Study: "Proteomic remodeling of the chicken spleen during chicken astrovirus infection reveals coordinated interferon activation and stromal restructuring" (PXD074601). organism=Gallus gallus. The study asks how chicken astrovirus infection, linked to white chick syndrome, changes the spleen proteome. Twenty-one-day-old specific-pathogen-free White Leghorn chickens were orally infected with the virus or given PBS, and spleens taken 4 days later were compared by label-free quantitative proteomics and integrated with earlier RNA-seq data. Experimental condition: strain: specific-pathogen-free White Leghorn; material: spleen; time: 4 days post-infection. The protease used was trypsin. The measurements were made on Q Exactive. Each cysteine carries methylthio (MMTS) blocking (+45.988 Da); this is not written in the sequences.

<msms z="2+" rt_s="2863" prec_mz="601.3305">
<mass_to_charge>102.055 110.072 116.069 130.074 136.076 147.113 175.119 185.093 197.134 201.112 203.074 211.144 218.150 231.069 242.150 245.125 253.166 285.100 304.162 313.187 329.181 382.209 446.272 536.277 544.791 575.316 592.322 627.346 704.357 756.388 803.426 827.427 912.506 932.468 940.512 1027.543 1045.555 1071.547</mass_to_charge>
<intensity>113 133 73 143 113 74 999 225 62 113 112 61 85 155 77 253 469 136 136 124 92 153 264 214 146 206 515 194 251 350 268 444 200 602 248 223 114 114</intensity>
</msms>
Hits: {"LREVEEALSR": "99%"}
Mods: none
Precursor mass error: +0.2 ppm
Share of listed intensity explained: 73%
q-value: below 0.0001
Taxon: Gallus gallus
Measured neutral mass: 1200.646 Da
Residues the ladder does not order: none
Peak labels: y(1) = 175.12, y(4) = 446.27, y(5) = 575.32, y(6) = 704.36, y(7) = 803.43, y(8) = 932.47, y(9)²⁺ = 544.79, b(5) = 627.35, b(6) = 756.39, b(7) = 827.43, b(8) = 940.51, b(9) = 1027.54, y(2)-NH3 = 245.13, y(9)-NH3 = 1071.55, y(9)-NH3²⁺ = 536.28, b(2)-NH3 = 253.17, b(3)-NH3 = 382.21, precursor-H2O²⁺ = 592.32, E immonium = 102.06